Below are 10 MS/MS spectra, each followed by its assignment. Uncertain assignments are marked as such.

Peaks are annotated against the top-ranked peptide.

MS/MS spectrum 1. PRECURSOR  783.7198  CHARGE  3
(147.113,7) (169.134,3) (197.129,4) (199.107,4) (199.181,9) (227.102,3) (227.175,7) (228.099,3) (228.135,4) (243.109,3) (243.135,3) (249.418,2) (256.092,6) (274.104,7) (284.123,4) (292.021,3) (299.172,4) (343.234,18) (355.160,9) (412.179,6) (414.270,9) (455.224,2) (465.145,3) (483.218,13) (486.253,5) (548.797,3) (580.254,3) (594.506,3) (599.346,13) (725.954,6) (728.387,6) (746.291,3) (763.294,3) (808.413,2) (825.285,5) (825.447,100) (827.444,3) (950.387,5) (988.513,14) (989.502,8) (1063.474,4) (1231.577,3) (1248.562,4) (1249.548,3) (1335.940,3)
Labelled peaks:
- y1, 147.113
- y3, 343.234
- y4, 414.270
- y6, 599.346
- y7, 728.387
- y8, 825.447
- y9, 988.513
- b3, 274.104
- b5, 486.253
- b8, 950.387
- b9, 1063.474
- b11, 1248.562
- y8-NH3, 808.413
- b3-H2O, 256.092
- b4-H2O, 355.160
- internal PV-CO, 169.134
- internal PV, 197.129
- internal PE-CO, 199.107
- internal LI-CO, 199.181
- internal PE, 227.102
- internal LI, 227.175
- internal IN, 228.135
- internal EL, 243.135
- internal PEG, 284.123
- internal INA, 299.172
- internal PEGQ, 412.179
- internal LC[+119.0041]E, 465.145
- internal PEGQA, 483.218
Leading candidate: DGTVLC[+119.0041]ELINALYPEGQAPVK (about even)

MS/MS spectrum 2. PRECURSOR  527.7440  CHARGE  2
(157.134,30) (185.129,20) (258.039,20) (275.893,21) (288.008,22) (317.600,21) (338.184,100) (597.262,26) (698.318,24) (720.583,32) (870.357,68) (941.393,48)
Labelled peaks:
- y2, 338.184
- y5, 597.262
- y6, 698.318
- y8, 870.357
- y9, 941.393
- b2, 185.129
- a2, 157.134
Leading candidate: IAGDTSGDYR (almost certain)

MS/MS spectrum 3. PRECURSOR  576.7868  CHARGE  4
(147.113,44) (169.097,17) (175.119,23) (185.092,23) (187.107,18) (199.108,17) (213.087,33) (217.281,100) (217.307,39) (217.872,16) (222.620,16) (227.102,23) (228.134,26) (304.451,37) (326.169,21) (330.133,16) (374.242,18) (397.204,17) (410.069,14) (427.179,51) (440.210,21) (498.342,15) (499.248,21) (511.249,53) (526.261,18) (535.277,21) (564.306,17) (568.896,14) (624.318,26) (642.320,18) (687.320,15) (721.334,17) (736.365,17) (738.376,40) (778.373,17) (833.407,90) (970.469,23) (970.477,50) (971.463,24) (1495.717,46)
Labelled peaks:
- y1, 147.113
- y3, 374.242
- y4, 564.306
- y7, 833.407
- y8, 970.477
- y9^2, 535.277
- y11^2, 642.320
- y13, 1495.717
- y13^3, 499.248
- b2, 169.097
- b4, 397.204
- b5, 511.249
- b7, 738.376
- b14^2, 736.365
- y9-H2O^2, 526.261
- internal PD-CO, 185.092
- internal PE-CO, 199.108
- internal PD, 213.087
- internal PE, 227.102
- internal NL, 228.134
- internal PEV, 326.169
- internal PDVD, 427.179
Leading candidate: APEVNLNAPDVDVHGPDW[Trp->Kynurenin]NLK (highly likely)

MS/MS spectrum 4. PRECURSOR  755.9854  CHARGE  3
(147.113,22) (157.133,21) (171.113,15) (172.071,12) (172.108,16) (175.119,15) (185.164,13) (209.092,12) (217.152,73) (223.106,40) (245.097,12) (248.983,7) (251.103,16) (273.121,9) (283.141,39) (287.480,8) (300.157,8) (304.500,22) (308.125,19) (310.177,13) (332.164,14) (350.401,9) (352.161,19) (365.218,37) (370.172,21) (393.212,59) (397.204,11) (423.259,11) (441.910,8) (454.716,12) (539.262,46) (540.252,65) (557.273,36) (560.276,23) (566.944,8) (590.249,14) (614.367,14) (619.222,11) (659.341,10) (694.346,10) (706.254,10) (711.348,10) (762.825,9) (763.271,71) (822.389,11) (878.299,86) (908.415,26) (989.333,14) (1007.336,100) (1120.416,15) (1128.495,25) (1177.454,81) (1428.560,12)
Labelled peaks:
- y1, 147.113
- y2, 310.177
- y3, 397.204
- y4, 619.222
- y5, 706.254
- y6, 763.271
- y7, 878.299
- y8, 1007.336
- y9, 1120.416
- y10, 1177.454
- b5, 557.273
- b7, 711.348
- y8-H2O, 989.333
- b2-NH3, 209.092
- b4-NH3, 393.212
- b5-H2O, 539.262
- b5-NH3, 540.252
- b8-NH3, 822.389
- b9-H2O, 908.415
- b11-H2O, 1128.495
- internal GL, 171.113
- internal SY-CO, 223.106
- internal M[+15.9949]P, 245.097
- internal SY, 251.103
- internal GQS, 273.121
- internal PGQ, 283.141
- internal GLE, 300.157
- internal SYG, 308.125
- internal AIM[+15.9949], 332.164
- internal PGQS, 370.172
Leading candidate: QPAIM[+15.9949]PGQSYGLEDGSC[+119.0041]SYK (about even)

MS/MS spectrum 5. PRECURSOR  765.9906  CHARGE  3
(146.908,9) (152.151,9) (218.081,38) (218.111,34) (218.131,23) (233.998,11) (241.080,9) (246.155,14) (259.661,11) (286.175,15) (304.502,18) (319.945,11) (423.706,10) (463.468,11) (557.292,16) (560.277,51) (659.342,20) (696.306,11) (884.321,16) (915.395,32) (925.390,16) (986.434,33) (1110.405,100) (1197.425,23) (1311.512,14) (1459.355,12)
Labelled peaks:
- y6, 884.321
- y8, 1110.405
- y9, 1197.425
- b5, 557.292
- b8, 915.395
- b9, 986.434
Leading candidate: KAEDIENDALSPEEQEEC[+119.0041]K (less likely)

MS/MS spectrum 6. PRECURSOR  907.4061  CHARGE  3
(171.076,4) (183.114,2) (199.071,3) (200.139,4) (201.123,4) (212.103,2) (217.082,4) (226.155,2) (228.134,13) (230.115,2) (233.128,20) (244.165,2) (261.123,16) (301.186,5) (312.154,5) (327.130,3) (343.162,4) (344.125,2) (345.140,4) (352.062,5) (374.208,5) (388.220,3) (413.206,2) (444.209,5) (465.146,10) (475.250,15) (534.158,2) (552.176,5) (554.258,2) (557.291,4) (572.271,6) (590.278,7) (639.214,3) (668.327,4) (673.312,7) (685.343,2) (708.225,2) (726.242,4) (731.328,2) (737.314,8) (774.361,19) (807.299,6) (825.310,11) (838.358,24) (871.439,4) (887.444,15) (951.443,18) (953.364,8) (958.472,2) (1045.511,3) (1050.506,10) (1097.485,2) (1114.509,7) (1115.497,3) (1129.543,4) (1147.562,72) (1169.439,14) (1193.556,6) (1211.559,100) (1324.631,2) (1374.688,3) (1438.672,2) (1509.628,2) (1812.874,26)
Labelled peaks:
- y2, 244.165
- y3, 301.186
- y4, 388.220
- y5, 475.250
- y6, 590.278
- y7, 737.314
- y8, 838.358
- y9, 951.443
- y10, 1114.509
- y11, 1211.559
- y12, 1324.631
- y13, 1438.672
- b2, 352.062
- b3, 465.146
- b4, 552.176
- b5, 639.214
- b6, 726.242
- b7, 825.310
- b8, 953.364
- b10, 1169.439
- y2-H2O, 226.155
- y6-H2O, 572.271
- y7-CH4SO, 673.312
- y8-CH4SO, 774.361
- y9-CH4SO, 887.444
- y10-CH4SO, 1050.506
- y10-NH3, 1097.485
- y11-CH4SO, 1147.562
- y11-H2O, 1193.556
- y13-CH4SO, 1374.688
- b6-H2O, 708.225
- b7-H2O, 807.299
- internal LS-H2O, 183.114
- internal TD-H2O, 199.071
- internal VQ-CO, 200.139
- internal LS, 201.123
- internal QT-H2O, 212.103
- internal TD, 217.082
- internal VQ, 228.134
- internal QT, 230.115
- internal PY-CO, 233.128
- internal PY, 261.123
- internal QTD-H2O, 327.130
- internal DIN, 343.162
- internal QTD, 345.140
- internal LPY, 374.208
- internal VQTD, 444.209
Leading candidate: C[+119.0041]ELSSSVQTDINLPYLTM[+15.9949]DSSGPK (about even)

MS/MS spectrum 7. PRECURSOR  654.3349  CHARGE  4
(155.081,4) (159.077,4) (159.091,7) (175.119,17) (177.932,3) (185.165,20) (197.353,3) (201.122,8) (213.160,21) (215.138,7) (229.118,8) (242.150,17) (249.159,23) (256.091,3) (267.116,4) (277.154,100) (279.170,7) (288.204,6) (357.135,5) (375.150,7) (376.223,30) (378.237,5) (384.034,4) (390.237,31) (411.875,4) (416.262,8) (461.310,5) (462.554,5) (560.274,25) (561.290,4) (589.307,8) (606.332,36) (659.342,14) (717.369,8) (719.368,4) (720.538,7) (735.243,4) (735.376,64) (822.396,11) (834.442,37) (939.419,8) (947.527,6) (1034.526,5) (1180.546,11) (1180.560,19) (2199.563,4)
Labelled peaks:
- y1, 175.119
- y2, 288.204
- y3, 416.262
- y4, 606.332
- y5, 735.376
- y6, 834.442
- y7, 947.527
- b2, 242.150
- b10, 1180.560
- y5-H2O, 717.369
- b5-H2O, 589.307
- internal TGTD, 375.150
- imm W, 159.091
Leading candidate: LQVEHPVTEM[Oxidation]ITGTDLVEW[Trp->Kynurenin]QLR (about even)

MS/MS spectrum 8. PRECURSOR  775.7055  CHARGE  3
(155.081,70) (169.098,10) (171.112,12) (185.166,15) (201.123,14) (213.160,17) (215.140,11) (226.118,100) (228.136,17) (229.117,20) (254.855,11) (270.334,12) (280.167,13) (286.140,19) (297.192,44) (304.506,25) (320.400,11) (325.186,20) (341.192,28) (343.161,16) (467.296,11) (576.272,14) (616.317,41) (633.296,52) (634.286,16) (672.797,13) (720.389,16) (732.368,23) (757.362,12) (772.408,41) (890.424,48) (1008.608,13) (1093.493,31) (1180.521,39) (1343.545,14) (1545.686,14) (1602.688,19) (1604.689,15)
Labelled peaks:
- y3, 341.192
- y5, 616.317
- y7, 772.408
- y9, 1093.493
- y10, 1180.521
- y13, 1545.686
- y14, 1602.688
- b2, 155.081
- b3, 226.118
- b4, 325.186
- a4, 297.192
- internal PA, 169.098
- internal AV, 171.112
- internal ID-CO, 201.123
- internal AVG, 228.136
- internal ID, 229.117
- internal GID, 286.140
Leading candidate: GPAVGIDLGTTYSC[+119.0041]VGVFQHGK (about even)

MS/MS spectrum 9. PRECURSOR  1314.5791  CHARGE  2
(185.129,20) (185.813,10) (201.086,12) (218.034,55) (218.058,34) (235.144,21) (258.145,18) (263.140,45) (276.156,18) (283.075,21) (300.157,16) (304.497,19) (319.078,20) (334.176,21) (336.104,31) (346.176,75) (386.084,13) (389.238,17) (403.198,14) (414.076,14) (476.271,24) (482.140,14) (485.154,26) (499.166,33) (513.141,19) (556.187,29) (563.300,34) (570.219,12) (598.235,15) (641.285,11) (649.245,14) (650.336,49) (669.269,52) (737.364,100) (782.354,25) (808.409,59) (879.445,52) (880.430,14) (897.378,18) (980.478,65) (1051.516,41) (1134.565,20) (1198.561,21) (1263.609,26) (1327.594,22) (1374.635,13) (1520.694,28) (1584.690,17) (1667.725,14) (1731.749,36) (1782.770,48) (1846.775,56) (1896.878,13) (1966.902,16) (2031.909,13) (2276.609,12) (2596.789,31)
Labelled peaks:
- y2, 276.156
- y3, 389.238
- y4, 476.271
- y5, 563.300
- y6, 650.336
- y7, 737.364
- y8, 808.409
- y9, 879.445
- y10, 980.478
- y11, 1051.516
- y12, 1198.561
- y13, 1327.594
- y15, 1584.690
- y16, 1731.749
- y17, 1846.775
- b2, 336.104
- b3, 499.166
- b4, 598.235
- b5, 669.269
- b6, 782.354
- b7, 897.378
- y2-H2O, 258.145
- y12-CH4SO, 1134.565
- y13-CH4SO, 1263.609
- y15-CH4SO, 1520.694
- internal AL, 185.129
- internal YV-CO, 235.144
- internal YV, 263.140
- internal YVA, 334.176
- internal C[+119.0041]Y, 386.084
- internal C[+119.0041]YVA, 556.187
Leading candidate: LC[+119.0041]YVALDFEQEM[+15.9949]ATAASSSSLEK (about even)

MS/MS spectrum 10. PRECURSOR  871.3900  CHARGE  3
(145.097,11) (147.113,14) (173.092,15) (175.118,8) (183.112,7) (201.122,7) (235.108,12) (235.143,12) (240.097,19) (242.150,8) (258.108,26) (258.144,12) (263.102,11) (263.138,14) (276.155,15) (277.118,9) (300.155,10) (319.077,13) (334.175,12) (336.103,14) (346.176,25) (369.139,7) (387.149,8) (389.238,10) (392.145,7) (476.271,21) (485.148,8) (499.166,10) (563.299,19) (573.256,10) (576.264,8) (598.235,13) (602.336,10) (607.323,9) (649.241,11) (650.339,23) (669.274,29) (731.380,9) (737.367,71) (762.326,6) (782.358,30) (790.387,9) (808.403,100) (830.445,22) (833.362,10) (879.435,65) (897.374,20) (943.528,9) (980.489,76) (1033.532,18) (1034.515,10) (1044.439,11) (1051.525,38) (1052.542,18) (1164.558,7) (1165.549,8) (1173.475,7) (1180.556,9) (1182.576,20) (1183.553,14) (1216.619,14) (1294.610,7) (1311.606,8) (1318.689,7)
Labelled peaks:
- y1, 147.113
- y2, 276.155
- y3, 389.238
- y4, 476.271
- y5, 563.299
- y6, 650.339
- y7, 737.367
- y8, 808.403
- y9, 879.435
- y10, 980.489
- y11, 1051.525
- y12, 1182.576
- y13, 1311.606
- b2, 336.103
- b3, 499.166
- b4, 598.235
- b5, 669.274
- b6, 782.358
- b7, 897.374
- b8, 1044.439
- y2-H2O, 258.144
- y8-H2O, 790.387
- y12-H2O, 1164.558
- y12-NH3, 1165.549
- internal AT-CO, 145.097
- internal AT, 173.092
- internal SL-H2O, 183.112
- internal SL, 201.122
- internal DF-CO, 235.108
- internal YV-CO, 235.143
- internal EQ-H2O, 240.097
- internal EQ, 258.108
- internal DF, 263.102
- internal YV, 263.138
- internal FE, 277.118
- internal ALD, 300.155
- internal YVA, 334.175
- internal EQE-H2O, 369.139
- internal EQE, 387.149
- internal DFE, 392.145
- internal C[+119.0041]YV, 485.148
Leading candidate: LC[+119.0041]YVALDFEQEMATAASSSSLEK (about even)

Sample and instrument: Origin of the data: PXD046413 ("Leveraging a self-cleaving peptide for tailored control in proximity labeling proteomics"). Material from Homo sapiens was analysed. The protein sample was treated with trypsin for digestion. Acquired on Q Exactive HF. These are deconvoluted peaks, so an ion of higher charge, the precursor included, can appear at its 1+ m/z.